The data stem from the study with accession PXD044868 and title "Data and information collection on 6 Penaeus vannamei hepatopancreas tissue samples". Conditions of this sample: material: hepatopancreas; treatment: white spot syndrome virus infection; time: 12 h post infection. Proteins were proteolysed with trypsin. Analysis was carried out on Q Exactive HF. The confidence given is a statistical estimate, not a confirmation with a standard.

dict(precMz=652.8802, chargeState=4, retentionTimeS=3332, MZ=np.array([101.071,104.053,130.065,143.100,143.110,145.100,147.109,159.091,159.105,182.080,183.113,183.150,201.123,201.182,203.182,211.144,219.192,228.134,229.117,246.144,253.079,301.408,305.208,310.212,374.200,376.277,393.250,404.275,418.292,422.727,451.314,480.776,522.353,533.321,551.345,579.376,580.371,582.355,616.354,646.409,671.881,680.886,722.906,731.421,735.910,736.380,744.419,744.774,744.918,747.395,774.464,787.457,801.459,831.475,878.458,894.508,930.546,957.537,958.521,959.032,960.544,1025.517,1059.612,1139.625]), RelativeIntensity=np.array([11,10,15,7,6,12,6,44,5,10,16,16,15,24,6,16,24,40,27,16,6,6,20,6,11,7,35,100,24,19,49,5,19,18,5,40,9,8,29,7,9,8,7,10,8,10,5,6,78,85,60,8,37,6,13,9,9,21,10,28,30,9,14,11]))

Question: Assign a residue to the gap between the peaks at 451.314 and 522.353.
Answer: The residue matching the gap of 71.039 is alanine (A), residue mass 71.037.

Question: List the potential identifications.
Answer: [+304.2054]-ILQSIRDETQIISDLGAK[+304.2054]
Chance of being right: 0.99
Next best: none

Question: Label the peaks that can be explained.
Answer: imm Q (101.071), b1 (418.292), y1 (451.314), y2 (522.353), y3 (579.376), y9-NH3^2 (616.354), b9-H2O^2 (671.881), b9^2 (680.886), b10-H2O^2 (735.910), b10^2 (744.918), b11^2 (801.459), y6 (894.508), b14^2 (959.032)

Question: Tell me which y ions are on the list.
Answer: y1, y2, y3 and y6.

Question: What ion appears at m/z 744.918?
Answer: The m/z 744.918 peak is b10^2, meaning the first 10 residues (ILQSIRDETQ), charge 2+.

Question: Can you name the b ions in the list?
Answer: b1, b9, b10, b11 and b14.

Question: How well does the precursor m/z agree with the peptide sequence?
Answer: Error -5.4 ppm vs. calculated m/z 652.8837.